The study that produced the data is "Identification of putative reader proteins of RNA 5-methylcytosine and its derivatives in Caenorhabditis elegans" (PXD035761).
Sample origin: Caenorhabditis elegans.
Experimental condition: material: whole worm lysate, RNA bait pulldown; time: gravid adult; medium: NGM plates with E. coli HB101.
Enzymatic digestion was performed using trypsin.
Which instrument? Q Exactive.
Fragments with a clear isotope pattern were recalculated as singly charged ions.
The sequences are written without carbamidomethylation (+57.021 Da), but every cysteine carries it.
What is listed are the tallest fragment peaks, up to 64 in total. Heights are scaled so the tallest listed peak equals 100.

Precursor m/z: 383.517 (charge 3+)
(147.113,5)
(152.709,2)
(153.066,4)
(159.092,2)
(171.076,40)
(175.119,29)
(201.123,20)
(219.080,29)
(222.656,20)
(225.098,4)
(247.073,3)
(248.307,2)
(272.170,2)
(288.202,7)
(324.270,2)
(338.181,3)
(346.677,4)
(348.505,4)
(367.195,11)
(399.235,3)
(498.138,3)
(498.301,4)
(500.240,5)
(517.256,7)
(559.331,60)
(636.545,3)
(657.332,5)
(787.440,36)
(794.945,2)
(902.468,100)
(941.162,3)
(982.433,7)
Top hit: DMDLDDRLR, secure, 99%
Modifications: none; Chemical formula: C45H77N15O18S; Share of listed intensity explained: 69%; Neutral mass: 1147.529 Da
Peak annotations: [(902.468, "y7"), (559.331, "y4"), (787.440, "y6"), (175.119, "y1"), (219.080, "a2"), (222.656, "y3++"), (517.256, "y8++"), (288.202, "y2"), (657.332, "y5-NH3"), (247.073, "b2")]